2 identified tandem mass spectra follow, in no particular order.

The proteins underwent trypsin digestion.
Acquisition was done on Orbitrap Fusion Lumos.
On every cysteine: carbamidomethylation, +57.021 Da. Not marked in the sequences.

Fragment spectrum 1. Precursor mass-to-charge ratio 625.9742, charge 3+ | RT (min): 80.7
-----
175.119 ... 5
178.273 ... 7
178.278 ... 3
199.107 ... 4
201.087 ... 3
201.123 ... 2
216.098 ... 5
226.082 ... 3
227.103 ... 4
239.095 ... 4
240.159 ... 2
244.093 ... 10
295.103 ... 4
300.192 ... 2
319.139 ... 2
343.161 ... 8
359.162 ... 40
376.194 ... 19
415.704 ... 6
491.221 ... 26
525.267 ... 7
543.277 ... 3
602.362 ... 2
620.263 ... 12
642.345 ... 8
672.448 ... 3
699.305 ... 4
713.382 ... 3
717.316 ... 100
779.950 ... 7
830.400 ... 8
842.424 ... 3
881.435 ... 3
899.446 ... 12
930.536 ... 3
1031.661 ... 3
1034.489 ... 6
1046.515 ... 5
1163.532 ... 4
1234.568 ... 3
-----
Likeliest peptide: NEVSLVAEGFLPEDGSGR [very high]
Molecular formula: C80H126N22O30 | Theoretical neutral mass: 1874.9010 Da | Precursor error: -0.1 ppm | Bond coverage: 14 of 17 | Order taken from the database: S4-L5, G15-G17
Peak identities:
-----
175.119 ... 5 [y1]
178.273 ... 7 [none]
178.278 ... 3 [none]
199.107 ... 4 [int PE-28]
201.087 ... 3 [int AE]
201.123 ... 2 [int SL]
216.098 ... 5 [a2]
226.082 ... 3 [b2-18]
227.103 ... 4 [int PE]
239.095 ... 4 [none]
240.159 ... 2 [none]
244.093 ... 10 [b2]
295.103 ... 4 [none]
300.192 ... 2 [int VSL]
319.139 ... 2 [none]
343.161 ... 8 [b3]
359.162 ... 40 [y7^2]
376.194 ... 19 [y4]
415.704 ... 6 [y8^2]
491.221 ... 26 [y5]
525.267 ... 7 [b5-18]
543.277 ... 3 [b5]
602.362 ... 2 [none]
620.263 ... 12 [y6]
642.345 ... 8 [b6]
672.448 ... 3 [none]
699.305 ... 4 [y7-18]
713.382 ... 3 [b7]
717.316 ... 100 [y7]
779.950 ... 7 [none]
830.400 ... 8 [y8]
842.424 ... 3 [b8]
881.435 ... 3 [y17^2]
899.446 ... 12 [b9]
930.536 ... 3 [none]
1031.661 ... 3 [none]
1034.489 ... 6 [y10]
1046.515 ... 5 [b10]
1163.532 ... 4 [y11]
1234.568 ... 3 [y12]
-----

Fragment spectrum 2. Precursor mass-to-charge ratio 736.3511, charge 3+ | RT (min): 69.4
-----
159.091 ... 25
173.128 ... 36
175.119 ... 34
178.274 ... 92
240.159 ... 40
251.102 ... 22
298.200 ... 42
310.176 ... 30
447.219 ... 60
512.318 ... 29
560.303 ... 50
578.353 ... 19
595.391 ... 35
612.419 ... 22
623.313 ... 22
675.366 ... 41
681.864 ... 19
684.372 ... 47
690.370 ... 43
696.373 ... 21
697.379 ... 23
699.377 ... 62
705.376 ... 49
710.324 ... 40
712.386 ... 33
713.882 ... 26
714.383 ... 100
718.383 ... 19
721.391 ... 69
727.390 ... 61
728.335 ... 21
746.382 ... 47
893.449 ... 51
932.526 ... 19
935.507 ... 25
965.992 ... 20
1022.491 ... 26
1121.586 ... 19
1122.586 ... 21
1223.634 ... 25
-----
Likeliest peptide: EGFGHLSPTGTTEFWLGNEK [high]
Molecular formula: C100H143N25O32 | Theoretical neutral mass: 2206.0331 Da | Precursor error: -0.7 ppm | Bond coverage: 6 of 19 | Order taken from the database: E1-S7, P8-T12, G17-K20
Peak identities:
-----
159.091 ... 25 [immonium W]
173.128 ... 36 [none]
175.119 ... 34 [none]
178.274 ... 92 [none]
240.159 ... 40 [none]
251.102 ... 22 [none]
298.200 ... 42 [none]
310.176 ... 30 [none]
447.219 ... 60 [y4]
512.318 ... 29 [none]
560.303 ... 50 [y5]
578.353 ... 19 [none]
595.391 ... 35 [none]
612.419 ... 22 [none]
623.313 ... 22 [none]
675.366 ... 41 [none]
681.864 ... 19 [none]
684.372 ... 47 [none]
690.370 ... 43 [none]
696.373 ... 21 [none]
697.379 ... 23 [none]
699.377 ... 62 [none]
705.376 ... 49 [none]
710.324 ... 40 [b7-18]
712.386 ... 33 [none]
713.882 ... 26 [none]
714.383 ... 100 [none]
718.383 ... 19 [none]
721.391 ... 69 [none]
727.390 ... 61 [none]
728.335 ... 21 [b7]
746.382 ... 47 [y6]
893.449 ... 51 [y7]
932.526 ... 19 [none]
935.507 ... 25 [none]
965.992 ... 20 [none]
1022.491 ... 26 [y8]
1121.586 ... 19 [none]
1122.586 ... 21 [none]
1223.634 ... 25 [none]
-----